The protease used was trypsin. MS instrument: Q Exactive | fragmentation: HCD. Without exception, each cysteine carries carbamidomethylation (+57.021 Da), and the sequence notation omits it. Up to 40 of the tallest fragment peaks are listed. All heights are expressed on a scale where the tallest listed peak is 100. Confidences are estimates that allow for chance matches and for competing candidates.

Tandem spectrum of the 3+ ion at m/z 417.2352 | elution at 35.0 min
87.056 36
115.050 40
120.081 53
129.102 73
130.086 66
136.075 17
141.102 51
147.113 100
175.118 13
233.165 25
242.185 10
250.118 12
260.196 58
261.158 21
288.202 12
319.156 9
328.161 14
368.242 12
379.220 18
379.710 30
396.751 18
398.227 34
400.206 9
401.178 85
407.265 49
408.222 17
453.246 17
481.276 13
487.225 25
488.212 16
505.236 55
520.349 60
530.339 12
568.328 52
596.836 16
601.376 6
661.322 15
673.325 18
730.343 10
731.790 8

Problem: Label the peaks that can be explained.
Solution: [(120.081, "imm(F)"), (129.102, "y1-H2O"), (130.086, "y1-NH3"), (147.113, "y1"), (233.165, "internal LF-CO"), (242.185, "y2-H2O"), (260.196, "y2"), (261.158, "internal LF"), (401.178, "b3"), (407.265, "y3"), (488.212, "b4"), (520.349, "y4"), (730.343, "b5")]

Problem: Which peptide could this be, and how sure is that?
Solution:
  REDSK(gg)LFLK [99%]

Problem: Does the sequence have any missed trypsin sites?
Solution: Yes; the enzyme missed 1, after R1.

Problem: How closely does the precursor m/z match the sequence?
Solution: The calculated m/z equals 417.2348; accordingly, the error equals +0.9 ppm.

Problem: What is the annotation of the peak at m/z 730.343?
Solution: For m/z 730.343, the assignment is b5: the first 5 residues (REDSK), charge 1+.

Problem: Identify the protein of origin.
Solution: Large neutral amino acids transporter small subunit 4 (Slc43a2, Q8CGA3), residues 549 to 557.